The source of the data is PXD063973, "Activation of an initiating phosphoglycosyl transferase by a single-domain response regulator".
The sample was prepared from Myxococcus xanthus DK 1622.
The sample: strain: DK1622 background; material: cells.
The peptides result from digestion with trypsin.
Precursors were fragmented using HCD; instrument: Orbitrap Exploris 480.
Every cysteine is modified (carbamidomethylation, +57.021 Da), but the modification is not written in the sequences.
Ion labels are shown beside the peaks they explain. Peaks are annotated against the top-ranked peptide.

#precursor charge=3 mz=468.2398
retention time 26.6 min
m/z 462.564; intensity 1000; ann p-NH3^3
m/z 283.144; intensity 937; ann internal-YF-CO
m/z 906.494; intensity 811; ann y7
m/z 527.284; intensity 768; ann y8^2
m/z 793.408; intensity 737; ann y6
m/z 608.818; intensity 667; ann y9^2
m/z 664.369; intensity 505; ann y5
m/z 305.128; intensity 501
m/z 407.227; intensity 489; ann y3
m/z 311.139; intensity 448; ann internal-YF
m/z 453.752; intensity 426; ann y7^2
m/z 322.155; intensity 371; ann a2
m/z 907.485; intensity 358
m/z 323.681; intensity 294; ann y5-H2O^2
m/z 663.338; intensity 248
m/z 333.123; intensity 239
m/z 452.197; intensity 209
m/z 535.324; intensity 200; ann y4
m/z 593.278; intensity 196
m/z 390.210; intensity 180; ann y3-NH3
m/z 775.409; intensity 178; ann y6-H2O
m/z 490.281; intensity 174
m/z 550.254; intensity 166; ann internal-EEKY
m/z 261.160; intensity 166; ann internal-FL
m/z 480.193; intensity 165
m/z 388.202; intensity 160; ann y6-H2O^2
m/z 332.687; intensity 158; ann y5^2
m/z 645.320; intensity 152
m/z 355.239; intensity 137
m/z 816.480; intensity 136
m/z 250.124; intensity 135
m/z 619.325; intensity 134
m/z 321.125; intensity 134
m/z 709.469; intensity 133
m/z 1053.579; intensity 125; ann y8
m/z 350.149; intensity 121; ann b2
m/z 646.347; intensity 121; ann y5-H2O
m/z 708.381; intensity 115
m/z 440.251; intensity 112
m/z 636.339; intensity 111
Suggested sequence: WYFLEEKYPK
ID confidence: 0.99
Mods: none; Molecular formula: C71H95N13O17; Calculated mass: 1401.6969 Da; Mass error: +0.5 ppm; Intensity explained: 73%; Cleavages seen: 7 of 9; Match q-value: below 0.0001